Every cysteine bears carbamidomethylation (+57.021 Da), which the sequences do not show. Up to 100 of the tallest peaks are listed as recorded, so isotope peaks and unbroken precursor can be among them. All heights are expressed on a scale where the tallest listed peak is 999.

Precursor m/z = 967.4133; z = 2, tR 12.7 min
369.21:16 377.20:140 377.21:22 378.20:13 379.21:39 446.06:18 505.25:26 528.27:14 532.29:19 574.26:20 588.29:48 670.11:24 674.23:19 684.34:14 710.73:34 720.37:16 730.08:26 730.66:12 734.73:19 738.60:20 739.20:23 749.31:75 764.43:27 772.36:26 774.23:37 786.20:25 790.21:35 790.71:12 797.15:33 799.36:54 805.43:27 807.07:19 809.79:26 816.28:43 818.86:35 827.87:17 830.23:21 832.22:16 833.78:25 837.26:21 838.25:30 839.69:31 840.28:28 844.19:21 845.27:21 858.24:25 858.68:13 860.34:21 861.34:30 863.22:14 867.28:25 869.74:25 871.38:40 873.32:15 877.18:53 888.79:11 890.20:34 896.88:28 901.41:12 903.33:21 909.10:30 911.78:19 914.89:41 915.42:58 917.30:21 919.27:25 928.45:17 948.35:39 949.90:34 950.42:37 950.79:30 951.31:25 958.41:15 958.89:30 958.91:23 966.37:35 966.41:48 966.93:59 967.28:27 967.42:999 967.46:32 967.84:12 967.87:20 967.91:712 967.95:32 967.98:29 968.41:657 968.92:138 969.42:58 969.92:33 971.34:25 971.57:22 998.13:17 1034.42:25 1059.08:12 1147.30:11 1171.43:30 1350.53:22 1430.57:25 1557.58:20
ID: NSKAGEPDGESLDEQPSSS - 0.99
Modified residues: none | Chemical formula: C76H120N22O37 | Precursor error: -3.3 ppm | Intensity explained: 7% | Backbone bonds with an ion: 5 of 18 | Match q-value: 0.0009 | Protein match: Cdc42 effector protein 4 (CDC42EP4, Q9H3Q1) | Location: 54-72 | Taxon: Homo sapiens | Specificity: one end was not made by the enzyme | Order taken from the database: N1-P7, G9-L12, D13-E14, P16-S19
Labelled peaks:
377.20 y4
505.25 y5
684.34 b7
749.31 y7
799.36 b8
958.41 parent-H2O^2+
1557.58 b15

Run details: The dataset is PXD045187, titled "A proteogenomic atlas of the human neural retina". Sample source (organism): Homo sapiens. Sample conditions: material: neural retina; clinical group: healthy (no visual impairment). Cleavage enzyme: chymotrypsin. The peptides were measured on timsTOF Pro 2. Low-resolution MS/MS; allow 0.5 m/z on fragment masses.